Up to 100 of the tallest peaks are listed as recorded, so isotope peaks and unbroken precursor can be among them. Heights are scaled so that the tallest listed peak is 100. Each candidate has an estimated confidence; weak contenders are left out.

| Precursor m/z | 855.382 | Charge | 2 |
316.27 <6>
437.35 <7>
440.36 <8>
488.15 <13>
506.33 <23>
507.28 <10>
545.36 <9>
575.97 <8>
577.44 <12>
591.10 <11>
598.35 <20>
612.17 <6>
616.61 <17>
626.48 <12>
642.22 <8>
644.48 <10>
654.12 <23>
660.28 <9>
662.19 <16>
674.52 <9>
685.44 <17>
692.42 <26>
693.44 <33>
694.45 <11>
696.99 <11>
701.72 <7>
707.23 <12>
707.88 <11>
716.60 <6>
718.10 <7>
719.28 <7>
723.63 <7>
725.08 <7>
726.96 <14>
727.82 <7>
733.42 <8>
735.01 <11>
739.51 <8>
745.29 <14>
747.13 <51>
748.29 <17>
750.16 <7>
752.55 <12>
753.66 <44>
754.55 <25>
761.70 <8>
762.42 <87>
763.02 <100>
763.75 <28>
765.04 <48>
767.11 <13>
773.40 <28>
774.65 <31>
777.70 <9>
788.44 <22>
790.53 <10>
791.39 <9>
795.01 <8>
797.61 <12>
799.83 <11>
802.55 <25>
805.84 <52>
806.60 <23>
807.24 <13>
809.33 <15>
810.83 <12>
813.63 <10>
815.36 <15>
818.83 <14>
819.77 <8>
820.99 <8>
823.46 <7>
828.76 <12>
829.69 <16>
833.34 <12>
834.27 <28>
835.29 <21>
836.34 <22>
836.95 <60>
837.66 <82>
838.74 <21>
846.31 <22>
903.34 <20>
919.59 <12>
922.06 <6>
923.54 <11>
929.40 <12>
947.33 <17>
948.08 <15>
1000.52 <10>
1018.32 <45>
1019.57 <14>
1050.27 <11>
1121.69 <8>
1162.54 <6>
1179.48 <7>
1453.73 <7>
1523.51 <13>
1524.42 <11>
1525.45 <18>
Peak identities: y7+ 692.42; y8+ 763.02; y9+ 834.27; y11+ 1050.27; y12+ 1179.48; b6+ 660.28; b7+ 747.13; b9+ 947.33; b10+ 1018.32; b15+ 1523.51; b15++ 762.42; y8-H2O+ 745.29; b6-H2O+ 642.22; a7+ 719.28; precursor-H2O++ 846.31; b7+ iso1 748.29; b15+ iso1 1524.42
Assignment: SGEEKESEAAPEHAAPA
Estimated confidence: 99%
Molecular formula: C70H108N20O30
Theoretical neutral mass: 1708.7540 Da
Intensity explained: 26%
Cleavages seen: 7 of 16
Protein: HMA domain-containing protein (M408DRAFT_329255, A0A0C2XI92)
Protein positions: 67-83
Residues the ladder does not order: S1-K5, P11-A15, P16-A17

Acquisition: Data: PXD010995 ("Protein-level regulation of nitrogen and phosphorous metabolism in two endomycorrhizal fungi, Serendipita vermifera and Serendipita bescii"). Taxonomy: Serendipita vermifera MAFF 305830. Experimental condition: method: 2D LC-MS/MS, LTQ Orbitrap. Enzymatic digestion was performed using trypsin. Fragment masses are of low resolution, good to about 0.5 m/z.